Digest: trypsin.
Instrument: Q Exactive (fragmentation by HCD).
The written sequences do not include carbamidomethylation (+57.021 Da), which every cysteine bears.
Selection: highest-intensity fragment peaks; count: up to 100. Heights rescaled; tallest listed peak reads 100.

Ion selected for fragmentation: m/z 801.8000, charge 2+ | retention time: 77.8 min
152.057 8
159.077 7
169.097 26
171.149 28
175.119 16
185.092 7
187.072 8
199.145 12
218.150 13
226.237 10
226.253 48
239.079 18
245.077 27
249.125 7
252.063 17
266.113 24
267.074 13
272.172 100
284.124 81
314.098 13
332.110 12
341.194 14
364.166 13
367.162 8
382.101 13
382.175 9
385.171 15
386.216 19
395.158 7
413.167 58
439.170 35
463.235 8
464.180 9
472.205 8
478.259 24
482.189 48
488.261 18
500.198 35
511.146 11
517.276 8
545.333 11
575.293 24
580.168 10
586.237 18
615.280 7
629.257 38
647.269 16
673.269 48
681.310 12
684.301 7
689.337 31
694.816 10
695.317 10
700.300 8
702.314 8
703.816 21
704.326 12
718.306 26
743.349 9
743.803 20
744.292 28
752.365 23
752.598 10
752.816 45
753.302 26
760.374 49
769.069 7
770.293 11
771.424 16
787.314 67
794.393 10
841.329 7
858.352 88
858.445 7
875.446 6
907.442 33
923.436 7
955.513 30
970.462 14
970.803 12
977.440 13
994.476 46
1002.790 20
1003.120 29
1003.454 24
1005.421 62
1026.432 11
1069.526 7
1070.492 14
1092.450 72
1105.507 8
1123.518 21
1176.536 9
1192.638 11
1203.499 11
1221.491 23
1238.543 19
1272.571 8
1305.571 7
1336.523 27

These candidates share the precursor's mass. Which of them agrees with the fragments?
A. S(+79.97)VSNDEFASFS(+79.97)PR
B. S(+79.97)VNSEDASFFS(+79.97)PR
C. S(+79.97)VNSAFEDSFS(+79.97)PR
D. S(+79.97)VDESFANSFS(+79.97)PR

D = S(+79.97)VDESFANSFS(+79.97)PR.

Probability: 99%
Peak identities:
* 175.12 = y1
* 272.17 = y2
* 439.17 = y3
* 586.24 = y4
* 673.27 = y5
* 787.31 = y6
* 858.35 = y7
* 1005.42 = y8
* 1092.45 = y9
* 1221.49 = y10
* 1336.52 = y11
* 267.07 = b2
* 382.10 = b3
* 511.15 = b4
* 341.19 = y3-H3PO4
* 488.26 = y4-H3PO4
* 575.29 = y5-H3PO4
* 689.34 = y6-H3PO4
* 770.29 = y6-NH3
* 760.37 = y7-H3PO4
* 841.33 = y7-NH3
* 907.44 = y8-H3PO4
* 994.48 = y9-H3PO4
* 1123.52 = y10-H3PO4
* 1238.54 = y11-H3PO4
* 169.10 = b2-H3PO4
* 284.12 = b3-H3PO4
* 413.17 = b4-H3PO4
* 500.20 = b5-H3PO4
* 580.17 = b5-H2O
* 647.27 = b6-H3PO4
* 239.08 = a2
* 752.82 = parent-H3PO4^2
* 245.08 = internal-DE
* 314.10 = internal-DES-H2O
* 332.11 = internal-DES